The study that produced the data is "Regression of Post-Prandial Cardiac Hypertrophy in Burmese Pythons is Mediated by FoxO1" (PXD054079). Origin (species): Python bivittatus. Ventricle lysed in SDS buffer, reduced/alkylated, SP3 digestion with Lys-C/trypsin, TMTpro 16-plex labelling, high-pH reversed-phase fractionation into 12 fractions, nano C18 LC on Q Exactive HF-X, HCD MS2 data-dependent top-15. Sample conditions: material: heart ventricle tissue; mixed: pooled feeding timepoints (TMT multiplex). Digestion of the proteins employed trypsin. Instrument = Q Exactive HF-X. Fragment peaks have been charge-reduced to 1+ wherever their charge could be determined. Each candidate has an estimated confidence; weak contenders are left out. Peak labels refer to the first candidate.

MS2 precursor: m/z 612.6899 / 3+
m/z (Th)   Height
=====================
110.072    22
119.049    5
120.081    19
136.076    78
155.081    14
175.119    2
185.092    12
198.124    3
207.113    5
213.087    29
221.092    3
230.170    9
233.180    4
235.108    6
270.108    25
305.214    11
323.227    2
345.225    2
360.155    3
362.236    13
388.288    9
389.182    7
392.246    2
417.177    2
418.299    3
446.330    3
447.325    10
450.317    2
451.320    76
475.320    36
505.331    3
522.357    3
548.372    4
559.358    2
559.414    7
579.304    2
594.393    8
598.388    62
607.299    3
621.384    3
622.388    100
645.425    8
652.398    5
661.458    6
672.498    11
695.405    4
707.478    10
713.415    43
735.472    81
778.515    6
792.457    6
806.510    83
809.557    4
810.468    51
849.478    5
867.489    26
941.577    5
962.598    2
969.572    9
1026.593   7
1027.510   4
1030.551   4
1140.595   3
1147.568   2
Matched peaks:
451.32	y1
598.39	y2
713.42	y3
810.47	y4
867.49	y5
1030.55	y6
362.24	b1
475.32	b2
622.39	b3
735.47	b4
806.51	b5
969.57	b6
1026.59	b7
695.41	y3-H2O
792.46	y4-H2O
849.48	y5-H2O
447.33	a2
594.39	a3
707.48	a4
778.52	a5
941.58	a6
155.08	internal GP
185.09	internal PD-CO
207.11	internal AY-CO
213.09	internal PD
221.09	internal YG
235.11	internal AY
270.11	internal GPD
360.16	internal PDF
389.18	internal AYGP
417.18	internal GPDF
120.08	Imm-F
136.08	Imm-Y
305.21	whole tag
Top candidate: (tmtpro)-GIFLAYGPDFK(tmtpro) [high]
Mods: a TMTpro tag on the N-terminus and a TMTpro tag on K11; Chemical formula: C77[13C]14H136N14[15N]4O21; Protein: glycerophosphocholine cholinephosphodiesterase (ENPP6, A0A9F2QW06); Observed mass: 1835.048 Da